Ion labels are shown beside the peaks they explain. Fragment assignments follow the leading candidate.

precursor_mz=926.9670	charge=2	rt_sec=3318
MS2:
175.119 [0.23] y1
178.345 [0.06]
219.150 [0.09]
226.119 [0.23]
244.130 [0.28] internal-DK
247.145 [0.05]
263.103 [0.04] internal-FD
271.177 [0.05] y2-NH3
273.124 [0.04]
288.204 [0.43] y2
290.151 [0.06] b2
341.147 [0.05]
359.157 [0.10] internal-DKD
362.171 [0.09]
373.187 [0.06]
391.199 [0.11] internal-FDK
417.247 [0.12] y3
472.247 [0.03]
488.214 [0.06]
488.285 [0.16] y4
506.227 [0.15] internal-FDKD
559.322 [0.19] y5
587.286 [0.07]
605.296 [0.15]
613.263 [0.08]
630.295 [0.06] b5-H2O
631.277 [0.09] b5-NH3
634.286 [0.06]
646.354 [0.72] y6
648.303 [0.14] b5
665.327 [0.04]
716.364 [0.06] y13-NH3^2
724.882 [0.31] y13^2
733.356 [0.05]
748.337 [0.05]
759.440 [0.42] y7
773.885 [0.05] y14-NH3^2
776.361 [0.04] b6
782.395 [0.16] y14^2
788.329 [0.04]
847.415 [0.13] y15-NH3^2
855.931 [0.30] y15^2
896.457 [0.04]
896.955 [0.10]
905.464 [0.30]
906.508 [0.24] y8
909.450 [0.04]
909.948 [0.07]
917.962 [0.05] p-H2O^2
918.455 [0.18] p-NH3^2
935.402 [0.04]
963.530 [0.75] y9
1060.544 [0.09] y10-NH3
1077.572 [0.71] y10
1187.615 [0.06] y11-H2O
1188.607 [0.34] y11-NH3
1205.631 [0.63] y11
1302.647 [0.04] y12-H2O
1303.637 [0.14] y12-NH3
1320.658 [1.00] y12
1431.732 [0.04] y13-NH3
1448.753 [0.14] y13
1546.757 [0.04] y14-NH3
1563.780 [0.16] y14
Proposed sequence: [+43.0058]-VFDKDQNGFISAAELR, 90%
Precursor mass error: +4.3 ppm | Cleavages seen: 15 of 15 | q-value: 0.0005 | Measured neutral mass: 1851.919 Da

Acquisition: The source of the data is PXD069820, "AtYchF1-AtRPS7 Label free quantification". Species sampled: Arabidopsis thaliana. The proteins had been digested by trypsin. The instrument in this experiment was Orbitrap Fusion Lumos; ions were fragmented by HCD.